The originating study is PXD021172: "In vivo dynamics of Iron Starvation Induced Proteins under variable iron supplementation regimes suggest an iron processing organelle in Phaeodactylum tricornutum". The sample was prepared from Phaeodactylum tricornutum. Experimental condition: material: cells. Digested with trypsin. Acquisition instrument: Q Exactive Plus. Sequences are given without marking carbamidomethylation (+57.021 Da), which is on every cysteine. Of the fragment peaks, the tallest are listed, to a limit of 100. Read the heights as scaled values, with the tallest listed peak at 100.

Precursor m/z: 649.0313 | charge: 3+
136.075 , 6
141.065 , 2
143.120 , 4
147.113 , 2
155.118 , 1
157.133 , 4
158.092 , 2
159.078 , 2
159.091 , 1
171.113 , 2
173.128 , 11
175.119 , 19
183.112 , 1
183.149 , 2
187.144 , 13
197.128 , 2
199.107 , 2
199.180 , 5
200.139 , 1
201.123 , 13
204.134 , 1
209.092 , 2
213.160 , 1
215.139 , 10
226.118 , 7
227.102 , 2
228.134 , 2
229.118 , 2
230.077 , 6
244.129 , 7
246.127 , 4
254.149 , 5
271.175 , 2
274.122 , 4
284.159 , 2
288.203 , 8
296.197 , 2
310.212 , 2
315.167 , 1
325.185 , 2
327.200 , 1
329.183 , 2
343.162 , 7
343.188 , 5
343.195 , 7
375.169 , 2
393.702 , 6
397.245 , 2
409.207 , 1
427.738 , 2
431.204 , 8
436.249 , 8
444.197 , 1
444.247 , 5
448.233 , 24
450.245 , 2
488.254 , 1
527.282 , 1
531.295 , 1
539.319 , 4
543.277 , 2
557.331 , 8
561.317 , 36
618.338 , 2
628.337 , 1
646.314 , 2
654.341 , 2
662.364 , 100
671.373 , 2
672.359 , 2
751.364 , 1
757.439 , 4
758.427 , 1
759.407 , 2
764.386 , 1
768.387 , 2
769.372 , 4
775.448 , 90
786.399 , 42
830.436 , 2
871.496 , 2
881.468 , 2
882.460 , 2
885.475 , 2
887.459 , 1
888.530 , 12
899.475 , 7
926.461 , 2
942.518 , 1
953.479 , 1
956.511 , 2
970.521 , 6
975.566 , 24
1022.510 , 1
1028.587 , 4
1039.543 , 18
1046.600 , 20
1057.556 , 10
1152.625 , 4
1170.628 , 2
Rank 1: DKVTINDIASIITLCLR (99%)
Elemental formula: C84H149N23O27S
Calculated mass: 1944.0714 Da
Precursor mass error: +0.3 ppm
Matched intensity: 86%
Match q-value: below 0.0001
Protein: Mg-protoporphyrin IX chelatase (chlI, A0A6B9XTZ5)
Protein positions: 308-324
Neutral mass: 1944.072 Da
Residues the ladder does not order: D1-K2
Annotation: [(141.065, "internal-AS-H2O"), (158.092, "y1-NH3"), (159.078, "internal-AS"), (173.128, "internal-VT-CO"), (175.119, "y1"), (183.112, "internal-VT-H2O"), (187.144, "internal-TI-CO"), (197.128, "internal-TI-H2O"), (200.139, "internal-IN-CO"), (201.123, "internal-VT"), (215.139, "internal-TI"), (226.118, "b2-H2O"), (227.102, "b2-NH3"), (228.134, "internal-IN"), (229.118, "internal-DI"), (230.077, "internal-ND"), (244.129, "b2"), (246.127, "internal-LC-CO"), (271.175, "y2-NH3"), (274.122, "internal-LC"), (288.203, "y2"), (325.185, "b3-H2O"), (329.183, "internal-TIN"), (343.162, "internal-IND"), (343.195, "b3"), (375.169, "internal-TLC"), (393.702, "b7²⁺"), (431.204, "y3-NH3"), (444.247, "b4"), (448.233, "y3"), (450.245, "b8²⁺"), (488.254, "internal-ITLC"), (539.319, "b5-H2O"), (557.331, "b5"), (561.317, "y4"), (654.341, "b6-NH3"), (662.364, "y5"), (671.373, "b6"), (757.439, "y6-H2O"), (758.427, "y6-NH3"), (768.387, "b7-H2O"), (769.372, "b7-NH3"), (775.448, "y6"), (786.399, "b7"), (871.496, "y7-NH3"), (881.468, "b8-H2O"), (882.460, "b8-NH3"), (888.530, "y7"), (899.475, "b8"), (942.518, "a9"), (970.521, "b9"), (975.566, "y8"), (1028.587, "y9-H2O"), (1039.543, "b10-H2O"), (1046.600, "y9"), (1057.556, "b10"), (1152.625, "b11-H2O"), (1170.628, "b11")]